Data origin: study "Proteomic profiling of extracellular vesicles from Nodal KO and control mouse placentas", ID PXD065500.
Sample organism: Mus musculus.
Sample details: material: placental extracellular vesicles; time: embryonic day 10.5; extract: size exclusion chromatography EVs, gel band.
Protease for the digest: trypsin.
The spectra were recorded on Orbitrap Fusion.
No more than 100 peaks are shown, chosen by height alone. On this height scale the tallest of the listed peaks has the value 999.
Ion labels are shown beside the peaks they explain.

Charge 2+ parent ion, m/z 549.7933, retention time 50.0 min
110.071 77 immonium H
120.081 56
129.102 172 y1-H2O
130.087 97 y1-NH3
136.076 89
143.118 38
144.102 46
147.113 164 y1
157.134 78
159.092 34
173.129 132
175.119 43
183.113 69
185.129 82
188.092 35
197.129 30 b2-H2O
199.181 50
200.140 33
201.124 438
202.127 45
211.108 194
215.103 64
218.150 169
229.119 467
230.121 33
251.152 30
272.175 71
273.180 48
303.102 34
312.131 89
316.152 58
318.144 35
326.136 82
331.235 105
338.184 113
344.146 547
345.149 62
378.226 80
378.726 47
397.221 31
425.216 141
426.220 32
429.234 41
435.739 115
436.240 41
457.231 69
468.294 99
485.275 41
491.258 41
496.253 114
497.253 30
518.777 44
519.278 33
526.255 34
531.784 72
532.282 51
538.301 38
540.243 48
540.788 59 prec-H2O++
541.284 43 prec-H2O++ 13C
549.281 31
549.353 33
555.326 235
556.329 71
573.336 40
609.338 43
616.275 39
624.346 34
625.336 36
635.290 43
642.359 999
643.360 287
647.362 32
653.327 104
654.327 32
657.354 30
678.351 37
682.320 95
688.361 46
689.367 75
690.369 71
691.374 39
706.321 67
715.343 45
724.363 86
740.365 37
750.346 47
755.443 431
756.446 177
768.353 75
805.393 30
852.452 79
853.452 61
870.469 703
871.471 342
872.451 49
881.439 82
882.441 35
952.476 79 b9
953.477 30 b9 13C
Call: ITEISPHSSK
Assignment confidence: 0.60
Other candidates: anything else [0.40]
Measured neutral mass: 1097.572 Da